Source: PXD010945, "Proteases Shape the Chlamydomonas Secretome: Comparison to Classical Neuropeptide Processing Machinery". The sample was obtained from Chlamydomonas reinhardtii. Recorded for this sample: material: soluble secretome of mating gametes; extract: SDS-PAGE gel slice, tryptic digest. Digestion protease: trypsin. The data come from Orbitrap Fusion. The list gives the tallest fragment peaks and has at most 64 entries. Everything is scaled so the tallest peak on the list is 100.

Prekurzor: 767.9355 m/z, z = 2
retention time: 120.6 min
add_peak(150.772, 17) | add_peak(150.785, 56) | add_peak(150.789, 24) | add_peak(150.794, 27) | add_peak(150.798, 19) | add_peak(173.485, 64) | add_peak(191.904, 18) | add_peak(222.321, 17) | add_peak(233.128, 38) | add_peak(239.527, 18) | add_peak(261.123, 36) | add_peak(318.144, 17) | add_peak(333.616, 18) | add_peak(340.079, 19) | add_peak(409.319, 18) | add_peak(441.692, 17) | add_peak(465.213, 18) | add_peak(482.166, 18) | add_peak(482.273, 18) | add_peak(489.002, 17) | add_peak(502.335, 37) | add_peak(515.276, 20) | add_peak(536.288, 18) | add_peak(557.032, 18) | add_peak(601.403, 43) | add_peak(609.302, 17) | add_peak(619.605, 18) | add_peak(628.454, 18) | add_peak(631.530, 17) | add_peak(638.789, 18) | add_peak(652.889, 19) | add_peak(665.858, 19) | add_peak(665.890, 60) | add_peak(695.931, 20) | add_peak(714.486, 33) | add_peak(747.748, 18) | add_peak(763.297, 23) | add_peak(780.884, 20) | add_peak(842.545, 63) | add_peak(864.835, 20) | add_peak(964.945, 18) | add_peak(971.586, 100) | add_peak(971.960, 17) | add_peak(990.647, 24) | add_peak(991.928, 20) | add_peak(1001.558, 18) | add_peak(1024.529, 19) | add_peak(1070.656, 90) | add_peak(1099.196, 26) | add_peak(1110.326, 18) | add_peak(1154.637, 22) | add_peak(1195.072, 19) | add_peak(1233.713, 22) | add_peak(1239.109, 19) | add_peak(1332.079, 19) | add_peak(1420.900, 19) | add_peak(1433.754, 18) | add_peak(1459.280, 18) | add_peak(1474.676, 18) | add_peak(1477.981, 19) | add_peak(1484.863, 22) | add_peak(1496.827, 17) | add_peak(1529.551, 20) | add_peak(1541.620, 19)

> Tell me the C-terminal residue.
Arginine, symbol R.

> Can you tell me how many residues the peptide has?
A total of 13 residues.

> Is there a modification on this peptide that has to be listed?
None.

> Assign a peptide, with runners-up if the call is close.
1) FGPYVEQLVTLLR: confident, 99%

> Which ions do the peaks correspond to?
y8 at 971.59 | y9 at 1070.66 | y7 at 842.55 | y11++ at 665.89 | y5 at 601.40 | y4 at 502.34 | y6 at 714.49 | y10 at 1233.71 | b4 at 465.21 | int. GPY at 318.14

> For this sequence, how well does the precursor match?
Calculated m/z 767.9350 implies an error of +0.6 ppm.

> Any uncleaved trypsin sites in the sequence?
No.

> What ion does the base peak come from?
m/z 971.586 is y8: the last 8 residues (EQLVTLLR), charge 1+.

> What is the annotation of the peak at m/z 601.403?
The peak at m/z 601.403 is y5: the last 5 residues (VTLLR), charge 1+.